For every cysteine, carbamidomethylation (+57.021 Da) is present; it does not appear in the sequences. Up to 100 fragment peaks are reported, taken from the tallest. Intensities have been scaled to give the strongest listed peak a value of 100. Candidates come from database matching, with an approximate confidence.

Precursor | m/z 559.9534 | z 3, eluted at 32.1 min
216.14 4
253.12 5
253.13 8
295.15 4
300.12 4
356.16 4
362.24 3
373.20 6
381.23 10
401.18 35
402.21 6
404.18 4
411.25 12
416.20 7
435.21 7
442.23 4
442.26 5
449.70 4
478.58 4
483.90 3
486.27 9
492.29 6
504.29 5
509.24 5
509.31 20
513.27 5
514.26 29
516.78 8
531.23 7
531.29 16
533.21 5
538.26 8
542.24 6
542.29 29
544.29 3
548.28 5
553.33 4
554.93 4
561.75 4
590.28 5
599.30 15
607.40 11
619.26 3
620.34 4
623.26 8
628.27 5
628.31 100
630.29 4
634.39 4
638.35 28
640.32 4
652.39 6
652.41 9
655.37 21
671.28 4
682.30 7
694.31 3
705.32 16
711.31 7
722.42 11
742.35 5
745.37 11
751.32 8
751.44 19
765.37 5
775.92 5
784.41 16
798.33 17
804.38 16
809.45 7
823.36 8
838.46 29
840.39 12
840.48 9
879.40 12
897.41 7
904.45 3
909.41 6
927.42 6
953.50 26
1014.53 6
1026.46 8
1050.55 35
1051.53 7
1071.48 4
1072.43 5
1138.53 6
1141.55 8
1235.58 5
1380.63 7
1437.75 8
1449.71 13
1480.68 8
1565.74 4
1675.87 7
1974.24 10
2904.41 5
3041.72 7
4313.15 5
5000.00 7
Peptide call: RDEINPDSLEFSKK
Reliability: confident
Calculated mass: 1676.8370 Da; Error: +0.8 ppm; Share of listed intensity explained: 39%; Backbone bonds with an ion: 9 of 13; Order taken from the database: R1-E3, S12-K14
Interpreted peaks: 300.12 int(PDS), 362.24 y3, 401.18 b3, 486.27 a4, 509.31 y4, 514.26 b4, 516.78 y9-H2O++, 620.34 y5-H2O, 628.31 b5, 638.35 y5, 751.44 y6, 823.36 b7-NH3, 838.46 y7, 840.39 b7, 909.41 b8-H2O, 927.42 b8, 953.50 y8, 1050.55 y9

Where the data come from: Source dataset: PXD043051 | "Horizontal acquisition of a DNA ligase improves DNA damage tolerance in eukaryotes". Species of origin: Adineta vaga. Experimental condition: material: whole animal soluble protein extract. Enzyme used for proteolysis: trypsin. MS used: timsTOF Pro.